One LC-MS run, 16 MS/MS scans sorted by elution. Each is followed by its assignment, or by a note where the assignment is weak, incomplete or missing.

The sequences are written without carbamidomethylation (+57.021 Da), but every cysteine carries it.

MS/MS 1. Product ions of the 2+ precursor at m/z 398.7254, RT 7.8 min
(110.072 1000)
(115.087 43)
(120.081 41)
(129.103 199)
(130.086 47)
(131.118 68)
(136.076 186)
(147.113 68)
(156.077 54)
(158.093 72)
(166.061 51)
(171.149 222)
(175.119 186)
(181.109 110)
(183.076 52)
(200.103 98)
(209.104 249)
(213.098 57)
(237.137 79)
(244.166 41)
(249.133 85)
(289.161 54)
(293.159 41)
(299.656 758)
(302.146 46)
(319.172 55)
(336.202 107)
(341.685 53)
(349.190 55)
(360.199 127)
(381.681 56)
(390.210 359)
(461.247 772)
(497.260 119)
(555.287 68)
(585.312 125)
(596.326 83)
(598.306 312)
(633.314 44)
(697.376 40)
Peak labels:
110.072,imm H
158.093,y(1)-NH3
171.149,a(2)
175.119,y(1)
181.109,int. HA-CO
209.104,int. HA
237.137,int. VH
299.656,y(6)(2+)
302.146,y(3)-NH3
319.172,y(3)
336.202,b(3)
349.190,y(7)(2+)
390.210,y(4)
461.247,y(5)
598.306,y(6)
697.376,y(7)
Assignment: VVHAASGR, fairly high, 95%
Molecular formula: C33H57N13O10 | Intensity explained: 70% | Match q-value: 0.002 | Order not fixed by the main ion series: S6-G7

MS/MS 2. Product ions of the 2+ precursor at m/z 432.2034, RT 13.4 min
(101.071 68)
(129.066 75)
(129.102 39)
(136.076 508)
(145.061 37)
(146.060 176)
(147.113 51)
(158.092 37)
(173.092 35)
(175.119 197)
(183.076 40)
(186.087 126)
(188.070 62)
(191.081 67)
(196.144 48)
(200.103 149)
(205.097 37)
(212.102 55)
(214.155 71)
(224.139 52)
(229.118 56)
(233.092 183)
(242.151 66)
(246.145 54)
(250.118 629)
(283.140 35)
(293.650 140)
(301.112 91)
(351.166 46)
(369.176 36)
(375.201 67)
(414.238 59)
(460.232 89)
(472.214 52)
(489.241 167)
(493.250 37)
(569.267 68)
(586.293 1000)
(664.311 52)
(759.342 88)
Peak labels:
136.076,imm Y
158.092,y(1)-NH3
175.119,y(1)
186.087,int. NA
212.102,int. PN
250.118,a(2)
283.140,int. PNA
293.650,y(5)(2+)
375.201,y(3)
472.214,y(4)-NH3
489.241,y(4)
569.267,y(5)-NH3
586.293,y(5)
Assignment: NYPNAER, medium, 75%

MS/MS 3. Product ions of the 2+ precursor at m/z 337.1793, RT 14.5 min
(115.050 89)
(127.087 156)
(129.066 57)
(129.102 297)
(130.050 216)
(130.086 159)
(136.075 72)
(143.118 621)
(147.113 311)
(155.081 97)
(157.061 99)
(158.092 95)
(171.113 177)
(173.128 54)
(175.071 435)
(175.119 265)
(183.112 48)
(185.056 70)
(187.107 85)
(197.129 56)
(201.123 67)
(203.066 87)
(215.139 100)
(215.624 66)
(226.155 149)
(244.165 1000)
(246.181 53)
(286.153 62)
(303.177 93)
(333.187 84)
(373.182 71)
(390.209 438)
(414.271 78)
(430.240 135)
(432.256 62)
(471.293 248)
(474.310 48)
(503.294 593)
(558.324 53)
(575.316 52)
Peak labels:
129.102,y(1)-H2O
130.086,y(1)-NH3
147.113,y(1)
175.071,a(2)
185.056,b(2)-H2O
203.066,b(2)
226.155,y(2)-H2O
244.165,y(2)
414.271,y(4)
471.293,y(5)
558.324,y(6)
Assignment: DSGGIPK, fairly high, 90%
Molecular formula: C28H48N8O11 | Intensity explained: 41% | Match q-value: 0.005 | Order not fixed by the main ion series: G4-I5

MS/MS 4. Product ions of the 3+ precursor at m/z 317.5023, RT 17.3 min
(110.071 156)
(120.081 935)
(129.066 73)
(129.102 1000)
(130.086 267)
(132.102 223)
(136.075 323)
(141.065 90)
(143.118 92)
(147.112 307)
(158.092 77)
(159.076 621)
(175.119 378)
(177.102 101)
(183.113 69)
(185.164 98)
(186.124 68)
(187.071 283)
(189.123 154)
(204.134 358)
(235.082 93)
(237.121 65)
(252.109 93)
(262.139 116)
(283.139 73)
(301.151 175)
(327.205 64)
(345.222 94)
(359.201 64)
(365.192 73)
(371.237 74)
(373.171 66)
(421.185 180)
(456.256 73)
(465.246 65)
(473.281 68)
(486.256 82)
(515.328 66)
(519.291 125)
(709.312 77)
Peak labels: nothing assigned
Assignment: unassigned

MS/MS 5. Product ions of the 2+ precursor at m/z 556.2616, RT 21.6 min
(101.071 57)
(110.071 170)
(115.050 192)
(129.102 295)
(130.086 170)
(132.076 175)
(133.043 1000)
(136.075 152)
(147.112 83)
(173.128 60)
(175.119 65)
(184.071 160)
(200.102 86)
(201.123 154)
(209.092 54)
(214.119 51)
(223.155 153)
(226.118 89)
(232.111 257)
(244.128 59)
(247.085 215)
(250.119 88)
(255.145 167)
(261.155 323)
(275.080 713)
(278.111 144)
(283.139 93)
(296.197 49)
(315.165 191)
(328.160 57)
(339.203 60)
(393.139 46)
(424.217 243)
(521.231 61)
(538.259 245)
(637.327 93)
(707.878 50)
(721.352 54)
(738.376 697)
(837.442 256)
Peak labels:
115.050,b(2)
129.102,y(1)-H2O
130.086,y(1)-NH3
133.043,imm C(cam)
136.075,imm Y
147.112,y(1)
173.128,int. VT-CO
201.123,int. VT
214.119,int. VN
244.128,y(2)-NH3
247.085,a(3)
250.119,int. NY-CO
261.155,y(2)
275.080,b(3)
278.111,int. NY
315.165,int. TVN
424.217,y(3)
521.231,y(4)-NH3
538.259,y(4)
637.327,y(5)
721.352,y(6)-NH3
738.376,y(6)
837.442,y(7)
Assignment: GGCVTVNYNK, high, 99%
Molecular formula: C46H74N14O16S | Intensity explained: 76% | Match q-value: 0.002 | Order not fixed by the main ion series: none

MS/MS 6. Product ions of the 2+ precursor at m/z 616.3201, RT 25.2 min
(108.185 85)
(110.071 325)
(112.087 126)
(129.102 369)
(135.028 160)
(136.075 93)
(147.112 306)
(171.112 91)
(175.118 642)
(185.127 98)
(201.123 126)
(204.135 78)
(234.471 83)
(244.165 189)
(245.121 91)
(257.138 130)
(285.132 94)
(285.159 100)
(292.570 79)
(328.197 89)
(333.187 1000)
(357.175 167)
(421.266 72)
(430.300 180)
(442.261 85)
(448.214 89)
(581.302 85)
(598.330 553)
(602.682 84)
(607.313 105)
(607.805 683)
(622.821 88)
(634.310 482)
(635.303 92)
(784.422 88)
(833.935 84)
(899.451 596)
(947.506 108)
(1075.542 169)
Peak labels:
112.087,imm R-NH3
175.118,y(1)
245.121,y(2)-NH3
333.187,y(3)
448.214,y(4)
581.302,b(6)-NH3
598.330,b(6)
607.313,p-H2O(2+)
607.805,p-NH3(2+)
634.310,y(6)
784.422,b(8)
899.451,b(9)
1075.542,y(11)
Assignment: RGGVIDSVDASR, medium, 70%

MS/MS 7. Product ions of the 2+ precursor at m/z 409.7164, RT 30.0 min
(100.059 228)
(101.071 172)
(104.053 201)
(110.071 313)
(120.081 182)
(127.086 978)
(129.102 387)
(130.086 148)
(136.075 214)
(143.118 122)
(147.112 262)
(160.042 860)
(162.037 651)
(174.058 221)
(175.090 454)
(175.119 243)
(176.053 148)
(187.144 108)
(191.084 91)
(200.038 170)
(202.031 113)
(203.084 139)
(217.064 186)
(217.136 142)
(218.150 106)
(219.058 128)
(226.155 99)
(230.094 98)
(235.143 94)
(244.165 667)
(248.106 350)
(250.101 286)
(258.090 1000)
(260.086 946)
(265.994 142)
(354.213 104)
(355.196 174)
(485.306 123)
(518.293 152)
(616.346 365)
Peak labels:
101.071,imm Q
104.053,imm M
129.102,y(1)-H2O
130.086,y(1)-NH3
147.112,y(1)
175.090,a(2)
203.084,b(2)
226.155,y(2)-H2O
244.165,y(2)
354.213,y(3)-H2O
355.196,y(3)-NH3
485.306,y(4)
616.346,y(5)
Assignment: AMMLQPK, medium, 75%

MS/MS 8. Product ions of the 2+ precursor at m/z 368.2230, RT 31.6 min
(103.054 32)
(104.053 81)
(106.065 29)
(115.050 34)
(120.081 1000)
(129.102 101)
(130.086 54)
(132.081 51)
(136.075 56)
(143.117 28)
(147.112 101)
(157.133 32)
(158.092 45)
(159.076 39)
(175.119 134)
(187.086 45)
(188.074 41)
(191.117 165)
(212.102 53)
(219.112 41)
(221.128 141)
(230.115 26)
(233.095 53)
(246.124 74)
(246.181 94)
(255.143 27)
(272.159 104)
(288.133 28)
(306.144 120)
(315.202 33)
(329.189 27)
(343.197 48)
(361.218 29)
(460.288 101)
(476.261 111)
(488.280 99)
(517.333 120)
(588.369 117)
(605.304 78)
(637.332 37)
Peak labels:
120.081,imm F
129.102,y(1)-H2O
130.086,y(1)-NH3
147.112,y(1)
159.076,int. AS
191.117,a(2)
212.102,int. ASA-H2O
219.112,b(2)
230.115,int. ASA
246.181,y(2)
272.159,int. SAL
288.133,b(3)-H2O
306.144,b(3)
343.197,int. ASAL
517.333,y(5)
588.369,y(6)
Assignment: FASALVK, low, 40%; alternatively FASLIGK, very low, 30%
More than one peptide fits the precursor and some of the fragments.

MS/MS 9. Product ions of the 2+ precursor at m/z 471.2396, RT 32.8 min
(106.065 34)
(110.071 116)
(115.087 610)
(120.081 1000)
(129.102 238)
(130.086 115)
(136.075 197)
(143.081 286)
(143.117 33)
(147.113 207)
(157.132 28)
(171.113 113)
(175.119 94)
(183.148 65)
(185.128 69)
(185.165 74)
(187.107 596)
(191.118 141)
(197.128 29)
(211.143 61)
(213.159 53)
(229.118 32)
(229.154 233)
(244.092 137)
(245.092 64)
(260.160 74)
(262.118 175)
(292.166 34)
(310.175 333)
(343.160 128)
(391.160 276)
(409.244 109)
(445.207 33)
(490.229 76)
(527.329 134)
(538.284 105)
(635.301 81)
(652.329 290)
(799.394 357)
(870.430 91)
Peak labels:
115.087,a(2)
120.081,imm F
129.102,y(1)-H2O
130.086,y(1)-NH3
136.075,imm Y
143.081,b(2)
147.113,y(1)
229.118,int. EV
244.092,int. NE
262.118,int. FN
292.166,y(2)-H2O
310.175,y(2)
343.160,int. NEV
391.160,int. FNE
409.244,y(3)
490.229,int. FNEV
538.284,y(4)
635.301,y(5)-NH3
652.329,y(5)
799.394,y(6)
870.430,y(7)
Assignment: AAFNEVYK, high, 99%
Molecular formula: C44H64N10O13 | Intensity explained: 70% | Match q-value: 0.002 | Order not fixed by the main ion series: none

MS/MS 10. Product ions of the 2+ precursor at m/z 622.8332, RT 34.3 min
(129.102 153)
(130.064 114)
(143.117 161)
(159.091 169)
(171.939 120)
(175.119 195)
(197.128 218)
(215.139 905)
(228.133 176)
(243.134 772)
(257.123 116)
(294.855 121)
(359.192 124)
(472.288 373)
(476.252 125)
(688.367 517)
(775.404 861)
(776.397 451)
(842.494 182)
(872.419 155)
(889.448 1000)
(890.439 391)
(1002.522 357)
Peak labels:
175.119,y(1)
215.139,a(2)
228.133,int. LN
243.134,b(2)
688.367,y(7)
775.404,y(8)
872.419,b(9)
889.448,y(9)
1002.522,y(10)
Assignment: ELLNSGGNSVVR, high, 99%
Molecular formula: C51H89N17O19 | Intensity explained: 64% | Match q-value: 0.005 | Order not fixed by the main ion series: E1-L2, G6-S9

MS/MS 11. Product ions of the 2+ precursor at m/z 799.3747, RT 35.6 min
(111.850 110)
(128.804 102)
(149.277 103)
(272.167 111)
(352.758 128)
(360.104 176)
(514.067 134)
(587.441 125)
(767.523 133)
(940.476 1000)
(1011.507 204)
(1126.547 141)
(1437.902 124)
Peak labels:
272.167,y(2)
360.104,b(3)
940.476,y(8)
1011.507,y(9)
Assignment: EDDLNAPLSQENPR, fairly high, 90%
Molecular formula: C65H104N20O27 | Intensity explained: 58% | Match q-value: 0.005 | Order not fixed by the main ion series: E1-D3, L4-N5, P7-N12, P13-R14

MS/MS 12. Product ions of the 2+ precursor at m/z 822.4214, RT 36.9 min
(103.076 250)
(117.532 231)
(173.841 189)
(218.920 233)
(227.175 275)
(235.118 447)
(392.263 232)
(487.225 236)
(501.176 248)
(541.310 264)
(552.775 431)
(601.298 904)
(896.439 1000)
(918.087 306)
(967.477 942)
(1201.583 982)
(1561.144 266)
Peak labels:
227.175,b(2)
235.118,int. PH
552.775,y(9)(2+)
601.298,y(10)(2+)
896.439,y(7)
967.477,y(8)
1201.583,y(10)
Assignment: ILSEPHASLTEQYR, fairly high, 90%
Molecular formula: C72H114N20O24 | Intensity explained: 67% | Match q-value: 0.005 | Order not fixed by the main ion series: S3-E4, S8-R14

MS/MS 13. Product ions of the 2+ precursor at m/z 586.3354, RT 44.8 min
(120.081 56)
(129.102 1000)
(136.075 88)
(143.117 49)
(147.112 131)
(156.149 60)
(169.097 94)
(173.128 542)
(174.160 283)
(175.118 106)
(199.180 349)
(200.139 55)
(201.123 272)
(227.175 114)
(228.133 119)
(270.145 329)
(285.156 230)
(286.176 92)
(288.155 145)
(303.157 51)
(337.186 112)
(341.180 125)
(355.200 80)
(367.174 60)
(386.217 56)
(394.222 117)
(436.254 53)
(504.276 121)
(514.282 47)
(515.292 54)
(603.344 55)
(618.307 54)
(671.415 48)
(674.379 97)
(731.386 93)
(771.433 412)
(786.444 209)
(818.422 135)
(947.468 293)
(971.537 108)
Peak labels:
129.102,y(1)-H2O
147.112,y(1)
173.128,a(2)
200.139,y(2)-H2O
201.123,b(2)
228.133,int. AVG
270.145,b(3)-H2O
288.155,b(3)
386.217,y(9)(2+)
504.276,y(6)
603.344,y(7)
674.379,y(8)
771.433,y(9)
Assignment: SISLPAVGTGAAK, fairly high, 95%
Molecular formula: C51H90N14O17 | Intensity explained: 51% | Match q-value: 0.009 | Order not fixed by the main ion series: S1-I2, G8-A12

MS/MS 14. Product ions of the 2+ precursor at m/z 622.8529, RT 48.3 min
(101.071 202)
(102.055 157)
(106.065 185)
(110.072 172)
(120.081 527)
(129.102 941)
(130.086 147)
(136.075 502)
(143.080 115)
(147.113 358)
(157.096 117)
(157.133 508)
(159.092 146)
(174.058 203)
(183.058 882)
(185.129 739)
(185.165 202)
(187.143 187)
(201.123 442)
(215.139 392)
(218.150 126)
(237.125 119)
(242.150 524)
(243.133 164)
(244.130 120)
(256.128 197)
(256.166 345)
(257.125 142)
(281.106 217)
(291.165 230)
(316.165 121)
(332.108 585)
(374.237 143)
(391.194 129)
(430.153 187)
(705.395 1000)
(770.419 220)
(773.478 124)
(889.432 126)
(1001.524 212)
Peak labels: nothing assigned
Assignment: unassigned

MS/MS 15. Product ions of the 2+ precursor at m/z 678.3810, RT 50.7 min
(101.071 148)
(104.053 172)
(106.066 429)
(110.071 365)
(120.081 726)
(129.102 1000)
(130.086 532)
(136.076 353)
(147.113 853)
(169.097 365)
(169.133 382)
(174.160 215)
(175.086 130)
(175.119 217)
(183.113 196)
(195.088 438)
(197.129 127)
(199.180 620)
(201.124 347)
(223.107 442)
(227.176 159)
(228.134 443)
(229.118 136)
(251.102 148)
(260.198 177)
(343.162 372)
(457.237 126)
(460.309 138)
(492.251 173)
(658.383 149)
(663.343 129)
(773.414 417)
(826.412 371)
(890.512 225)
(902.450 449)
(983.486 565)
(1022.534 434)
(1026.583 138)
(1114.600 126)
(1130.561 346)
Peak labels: nothing assigned
Assignment: unassigned

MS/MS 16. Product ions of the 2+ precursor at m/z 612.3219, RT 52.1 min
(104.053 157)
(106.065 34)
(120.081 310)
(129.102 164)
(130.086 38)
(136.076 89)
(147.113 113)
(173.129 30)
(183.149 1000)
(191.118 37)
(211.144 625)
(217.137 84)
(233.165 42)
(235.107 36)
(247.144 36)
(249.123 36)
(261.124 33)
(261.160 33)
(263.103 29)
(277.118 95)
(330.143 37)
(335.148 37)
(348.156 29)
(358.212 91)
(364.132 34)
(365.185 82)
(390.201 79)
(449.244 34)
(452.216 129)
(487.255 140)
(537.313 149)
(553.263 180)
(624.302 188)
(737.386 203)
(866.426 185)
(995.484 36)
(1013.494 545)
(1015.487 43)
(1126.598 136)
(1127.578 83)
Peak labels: nothing assigned
Assignment: unassigned

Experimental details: The peptides come from proteins digested with trypsin. Instrument used: Q Exactive.